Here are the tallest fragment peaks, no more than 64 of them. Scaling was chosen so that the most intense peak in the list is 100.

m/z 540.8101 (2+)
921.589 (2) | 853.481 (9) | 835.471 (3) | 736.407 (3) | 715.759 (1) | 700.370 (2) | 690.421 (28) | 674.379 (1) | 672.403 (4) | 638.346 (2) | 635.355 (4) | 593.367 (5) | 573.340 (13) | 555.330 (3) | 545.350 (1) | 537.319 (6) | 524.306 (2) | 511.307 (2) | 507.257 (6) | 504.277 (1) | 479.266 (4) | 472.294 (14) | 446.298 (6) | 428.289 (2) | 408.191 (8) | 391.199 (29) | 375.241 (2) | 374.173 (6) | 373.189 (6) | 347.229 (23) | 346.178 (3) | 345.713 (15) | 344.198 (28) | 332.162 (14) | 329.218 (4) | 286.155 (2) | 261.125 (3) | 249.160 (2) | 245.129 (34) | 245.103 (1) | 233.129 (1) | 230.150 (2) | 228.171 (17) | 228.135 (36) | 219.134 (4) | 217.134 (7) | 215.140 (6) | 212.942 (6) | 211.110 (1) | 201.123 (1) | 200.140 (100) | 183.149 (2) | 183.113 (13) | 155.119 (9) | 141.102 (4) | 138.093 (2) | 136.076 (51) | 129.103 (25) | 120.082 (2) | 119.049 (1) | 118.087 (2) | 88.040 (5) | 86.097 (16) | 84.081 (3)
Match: NLYPFVKTV (0.99)
PTMs: none | Theoretical neutral mass: 1079.6015 Da | Error: +3.8 ppm | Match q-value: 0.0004 | Species: Homo sapiens | Precursor neutral mass: 1079.606 Da
What each peak is: 200.140 a2, 136.076 Imm-Y, 228.135 b2, 245.129 internal-PF, 391.199 b3, 344.198 internal-PFV, 690.421 y6, 347.229 y3, 228.171 internal-VK, 86.097 Imm-L/I, 345.713 y6++, 472.294 internal-PFVK, 573.340 internal-PFVKT, 853.481 y7, 408.191 internal-YPF, 217.134 internal-PF-CO, 215.140 y4-NH3++, 373.189 b3-H2O, 446.298 y4, 374.173 b3-NH3, 593.367 y5, 219.134 y2, 672.403 y6-H2O, 329.218 y3-H2O, 835.471 y7-H2O, 261.125 internal-YP, 84.081 Imm-K-NH3, 428.289 y4-H2O, 230.150 internal-KT, 375.241 internal-FVK, 120.082 Imm-F, 118.087 y1, 233.129 internal-YP-CO, 211.110 b2-NH3, 201.123 y2-H2O

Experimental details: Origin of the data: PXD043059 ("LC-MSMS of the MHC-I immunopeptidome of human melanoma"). Taxon: Homo sapiens. Experimental condition: extract: MHC class I immunoprecipitated peptides. The peptides were analyzed without enzymatic digestion. Measurements were performed with orbitrap as the instrument.